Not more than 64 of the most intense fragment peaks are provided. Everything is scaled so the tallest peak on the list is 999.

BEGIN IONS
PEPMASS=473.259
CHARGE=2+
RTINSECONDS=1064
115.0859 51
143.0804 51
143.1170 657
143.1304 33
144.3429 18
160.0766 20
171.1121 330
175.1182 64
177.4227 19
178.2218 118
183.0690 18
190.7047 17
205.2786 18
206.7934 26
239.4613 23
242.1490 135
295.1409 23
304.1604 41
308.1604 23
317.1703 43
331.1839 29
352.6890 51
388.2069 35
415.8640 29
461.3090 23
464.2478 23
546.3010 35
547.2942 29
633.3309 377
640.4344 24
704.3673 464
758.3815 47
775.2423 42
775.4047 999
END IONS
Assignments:
m/z 175.1182: y1 +R
m/z 304.1604: y2 +E
m/z 546.3010: y3 +K[GG]
m/z 633.3309: y4 +S
m/z 317.1703: y4^2+
m/z 704.3673: y5 +A
m/z 352.6890: y5^2+
m/z 775.4047: y6 +A
m/z 388.2069: y6^2+
m/z 171.1121: b2 +AV
m/z 242.1490: b3 +A
m/z 308.1604: y4-H2O^2+
m/z 758.3815: y6-NH3
m/z 143.1170: a2
m/z 464.2478: p-H2O^2+
m/z 115.0859: int. AA-CO
m/z 143.0804: int. AA
Likeliest peptide: AVAASK[GG]ER, probability 99%
Modifications: a diglycine remnant of ubiquitin on K6 | Chemical formula: C38H68N14O14 | Theoretical neutral mass: 944.5039 Da | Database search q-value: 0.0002 | Order taken from the database: A1-V2

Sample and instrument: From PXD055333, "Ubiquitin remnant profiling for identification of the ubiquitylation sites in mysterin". Sample from Homo sapiens. Recorded for this sample: strain: HEK293T; material: cells; genotype: mysterin ATPase mutant (K2426A/K2775A) overexpression; extract: K-ε-GG ubiquitin remnant peptide enrichment. Digestion protease: trypsin. Instrument: Orbitrap Fusion Lumos; fragmentation: HCD.